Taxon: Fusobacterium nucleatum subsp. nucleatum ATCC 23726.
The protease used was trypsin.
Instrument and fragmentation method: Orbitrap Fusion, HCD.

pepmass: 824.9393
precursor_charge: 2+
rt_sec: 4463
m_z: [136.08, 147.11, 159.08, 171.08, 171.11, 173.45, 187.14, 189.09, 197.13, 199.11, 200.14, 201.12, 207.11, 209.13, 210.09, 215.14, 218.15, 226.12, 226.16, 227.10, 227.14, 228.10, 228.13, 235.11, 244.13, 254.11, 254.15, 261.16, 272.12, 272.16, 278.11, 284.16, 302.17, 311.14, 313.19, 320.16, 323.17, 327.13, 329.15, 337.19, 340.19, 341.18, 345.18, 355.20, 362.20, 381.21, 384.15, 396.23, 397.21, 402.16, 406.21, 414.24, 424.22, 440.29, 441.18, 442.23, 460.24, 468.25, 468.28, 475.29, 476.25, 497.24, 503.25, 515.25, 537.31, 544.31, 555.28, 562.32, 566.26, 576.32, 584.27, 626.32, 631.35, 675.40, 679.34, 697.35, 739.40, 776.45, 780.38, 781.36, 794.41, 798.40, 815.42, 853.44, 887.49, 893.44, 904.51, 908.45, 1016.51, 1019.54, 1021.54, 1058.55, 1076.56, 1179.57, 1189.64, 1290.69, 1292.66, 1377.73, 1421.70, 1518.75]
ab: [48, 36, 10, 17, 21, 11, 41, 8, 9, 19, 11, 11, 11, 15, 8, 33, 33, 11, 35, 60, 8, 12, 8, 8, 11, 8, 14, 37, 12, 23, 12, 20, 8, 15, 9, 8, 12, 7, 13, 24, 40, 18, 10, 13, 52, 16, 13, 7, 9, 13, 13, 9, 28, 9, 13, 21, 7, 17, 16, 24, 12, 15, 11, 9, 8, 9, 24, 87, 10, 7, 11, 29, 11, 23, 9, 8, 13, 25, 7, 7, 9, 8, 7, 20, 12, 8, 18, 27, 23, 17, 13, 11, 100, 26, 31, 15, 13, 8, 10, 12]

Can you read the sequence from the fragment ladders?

From precursor m/z 824.9393 and charge 2+, the neutral mass comes to 1647.864 Da.

Here is the y series, read from the C-terminus and starting from water plus a proton (19.018):
y1 147.11: +128.09 = K
y2 261.16: +114.05 = N
y3 362.20: +101.04 = T
y4 475.29: +113.09 = L/I
y5 562.32: +87.03 = S
y6 675.40: +113.08 = L/I
y7 776.45: +101.05 = T
y8 904.51: +128.06 = Q
y9 1019.54: +115.03 = D
y10 1076.56: +57.02 = G
y11 1189.64: +113.08 = L/I
y12 1290.69: +101.05 = T
y13 1377.73: +87.04 = S
Subtract the last y ion from the whole peptide (MH+): 271.14 = a gap, perhaps D + R

b-ion series, N-terminus onward, starting at 1.007 (a proton):
b2 171.11: +170.10 = a gap, perhaps A + V, or G + L/I
b3 272.16: +101.05 = T
b5 460.24: +188.08 = a gap, perhaps G + M, or S + T

Putting the steps together: [gap 170.10]TSTLGDQTLSLTNK. This is not a full sequence. Leu and Ile weigh the same, so both are written L.

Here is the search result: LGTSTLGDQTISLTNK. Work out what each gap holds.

The gap of 170.10 is LG, calculated 170.106.
Peptide mass: 1647.868 Da (calculated).

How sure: 0.99
Interpreted peaks: 147.11 (y1), 261.16 (y2), 362.20 (y3), 475.29 (y4), 562.32 (y5), 675.40 (y6), 776.45 (y7), 904.51 (y8), 1019.54 (y9), 1076.56 (y10), 1189.64 (y11), 1290.69 (y12), 1377.73 (y13), 171.11 (b2), 272.16 (b3), 460.24 (b5), 244.13 (y2-NH3), 345.18 (y3-NH3), 544.31 (y5-H2O), 887.49 (y8-NH3), 1058.55 (y10-H2O), 254.15 (b3-H2O), 341.18 (b4-H2O), 442.23 (b5-H2O), 284.16 (int. STL-H2O), 302.17 (int. STL), 402.16 (int. GDQT)
Likely interfering peptide: KPEIYYNIASSYAK (2+, m/z 823.93): 218.15 (y2), 226.16 (b2), 355.20 (b3), 381.21 (y3), 468.25 (y4), 468.28 (b4), 555.28 (y5), 626.32 (y6), 631.35 (b5), 739.40 (y7), 794.41 (b6), 853.44 (y8), 908.45 (b7), 1016.51 (y9), 1021.54 (b8), 1179.57 (y10), 1292.66 (y11), 1421.70 (y12), 1518.75 (y13)